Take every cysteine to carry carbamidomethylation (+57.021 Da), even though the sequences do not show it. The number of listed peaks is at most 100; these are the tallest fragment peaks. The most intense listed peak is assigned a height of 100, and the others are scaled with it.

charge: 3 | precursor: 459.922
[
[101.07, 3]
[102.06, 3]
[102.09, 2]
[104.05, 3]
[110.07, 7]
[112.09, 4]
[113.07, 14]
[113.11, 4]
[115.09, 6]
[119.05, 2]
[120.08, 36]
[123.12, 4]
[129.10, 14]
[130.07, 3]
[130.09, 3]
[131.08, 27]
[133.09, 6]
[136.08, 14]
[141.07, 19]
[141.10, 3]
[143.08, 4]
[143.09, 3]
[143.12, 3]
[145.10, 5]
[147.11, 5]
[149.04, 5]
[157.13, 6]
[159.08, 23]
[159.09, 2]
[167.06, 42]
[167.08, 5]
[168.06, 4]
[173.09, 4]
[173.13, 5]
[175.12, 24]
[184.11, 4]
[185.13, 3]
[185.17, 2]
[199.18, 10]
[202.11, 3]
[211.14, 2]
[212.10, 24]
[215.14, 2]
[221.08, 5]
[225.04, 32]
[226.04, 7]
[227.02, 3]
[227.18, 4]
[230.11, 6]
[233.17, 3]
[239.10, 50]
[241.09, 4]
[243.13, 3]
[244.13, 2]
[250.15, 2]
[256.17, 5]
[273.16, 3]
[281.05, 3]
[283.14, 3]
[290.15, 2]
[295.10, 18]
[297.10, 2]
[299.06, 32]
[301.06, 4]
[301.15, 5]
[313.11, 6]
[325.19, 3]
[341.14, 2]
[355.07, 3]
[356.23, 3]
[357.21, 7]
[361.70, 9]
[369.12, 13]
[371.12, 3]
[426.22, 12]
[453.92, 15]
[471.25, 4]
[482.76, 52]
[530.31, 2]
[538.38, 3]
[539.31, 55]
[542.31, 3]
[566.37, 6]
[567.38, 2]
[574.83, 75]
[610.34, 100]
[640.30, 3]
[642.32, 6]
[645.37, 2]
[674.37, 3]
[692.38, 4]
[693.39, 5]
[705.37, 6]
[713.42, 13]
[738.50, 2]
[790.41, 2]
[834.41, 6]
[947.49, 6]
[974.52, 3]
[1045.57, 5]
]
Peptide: GTAAILEYLRDR
Confidence in the match: very strong, 99%
PTMs: none
Monoisotopic mass: 1376.7412 Da
Protein match: Leucine-rich repeat-containing protein 40 (LRRC40, Q9H9A6)
Position in protein: 588-599
Species: Homo sapiens
Precursor neutral mass: 1376.744 Da
Peak identities: 175.12 y1, 290.15 y2, 361.70 y5^2+, 426.22 y6^2+, 482.76 y7^2+, 539.31 y8^2+, 574.83 y9^2+, 610.34 y10^2+, 159.08 b2, 230.11 b3, 301.15 b4, 542.31 y4-NH3, 705.37 y5-NH3, 834.41 y6-NH3, 947.49 y7-NH3, 141.07 b2-H2O, 212.10 b3-H2O, 283.14 b4-H2O, 131.08 a2, 273.16 a4, 453.92 precursor-H2O^3+, 115.09 internal-AA-CO, 143.08 internal-AA, 145.10 internal-TA-CO, 157.13 internal-AI-CO, 173.09 internal-TA, 185.13 internal-AI, 199.18 internal-IL-CO, 227.18 internal-IL, 244.13 internal-TAA, 256.17 internal-AAI, 357.21 internal-TAAI, 102.06 immonium E, 112.09 immonium R-NH3, 136.08 immonium Y

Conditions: Sampled organism(s): Homo sapiens. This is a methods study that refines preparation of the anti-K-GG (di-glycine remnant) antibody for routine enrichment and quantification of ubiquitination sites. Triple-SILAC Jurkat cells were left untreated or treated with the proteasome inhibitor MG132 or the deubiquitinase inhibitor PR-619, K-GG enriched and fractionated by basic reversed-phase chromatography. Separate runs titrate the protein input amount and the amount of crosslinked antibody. Sample conditions: extract: K-GG peptide immunoprecipitation. The protease used was trypsin. Fragment ions were generated by HCD.